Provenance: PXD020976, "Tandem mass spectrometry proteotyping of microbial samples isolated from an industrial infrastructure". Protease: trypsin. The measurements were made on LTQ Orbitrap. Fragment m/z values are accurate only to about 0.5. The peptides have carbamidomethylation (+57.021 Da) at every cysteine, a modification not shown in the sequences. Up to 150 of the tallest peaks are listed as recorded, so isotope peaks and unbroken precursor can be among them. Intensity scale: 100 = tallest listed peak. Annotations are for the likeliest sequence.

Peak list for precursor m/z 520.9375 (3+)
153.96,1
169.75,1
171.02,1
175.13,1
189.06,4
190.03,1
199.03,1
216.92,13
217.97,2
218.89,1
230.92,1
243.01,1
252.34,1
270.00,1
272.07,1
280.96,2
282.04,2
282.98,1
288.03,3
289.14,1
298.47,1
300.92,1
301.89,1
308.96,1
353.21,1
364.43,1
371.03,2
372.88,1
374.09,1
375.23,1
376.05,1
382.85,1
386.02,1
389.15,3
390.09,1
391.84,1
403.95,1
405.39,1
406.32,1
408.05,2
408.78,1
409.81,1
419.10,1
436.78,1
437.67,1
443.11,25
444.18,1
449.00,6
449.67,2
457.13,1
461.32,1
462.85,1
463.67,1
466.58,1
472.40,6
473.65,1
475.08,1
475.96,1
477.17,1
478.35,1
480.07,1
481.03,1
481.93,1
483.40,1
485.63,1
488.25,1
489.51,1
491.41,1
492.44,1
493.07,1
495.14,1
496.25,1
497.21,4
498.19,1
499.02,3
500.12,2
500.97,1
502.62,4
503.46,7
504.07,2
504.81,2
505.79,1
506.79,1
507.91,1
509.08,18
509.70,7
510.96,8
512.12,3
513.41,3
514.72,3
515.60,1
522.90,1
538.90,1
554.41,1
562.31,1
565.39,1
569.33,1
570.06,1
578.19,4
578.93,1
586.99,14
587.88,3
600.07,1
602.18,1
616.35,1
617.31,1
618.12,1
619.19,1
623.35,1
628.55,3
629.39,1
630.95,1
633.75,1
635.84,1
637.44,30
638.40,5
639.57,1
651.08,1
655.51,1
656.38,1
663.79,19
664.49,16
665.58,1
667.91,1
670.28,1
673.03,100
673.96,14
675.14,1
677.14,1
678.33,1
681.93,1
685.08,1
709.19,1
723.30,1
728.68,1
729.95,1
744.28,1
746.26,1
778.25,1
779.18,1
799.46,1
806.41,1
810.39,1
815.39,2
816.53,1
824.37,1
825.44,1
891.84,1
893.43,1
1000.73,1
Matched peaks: 503.46 [y4]; 408.05 [y7²⁺]; 472.40 [y8²⁺]; 586.99 [y10²⁺]; 637.44 [y11²⁺]; 673.03 [y12²⁺]; 449.00 [y12³⁺]; 216.92 [b2]; 288.03 [b3]; 389.15 [b4]; 663.79 [y12-H2O²⁺]; 443.11 [y12-H2O³⁺]; 499.02 [b5-H2O]; 189.06 [a2]; 390.09 [b4 13C]
Suggested sequence: SEATQTQAQLKAER [almost certain, 99%]
Modifications: none; Precursor error: +0.2 ppm; Matched intensity: 58%; Bonds covered: 6 of 13; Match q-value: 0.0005; Precursor neutral mass: 1559.791 Da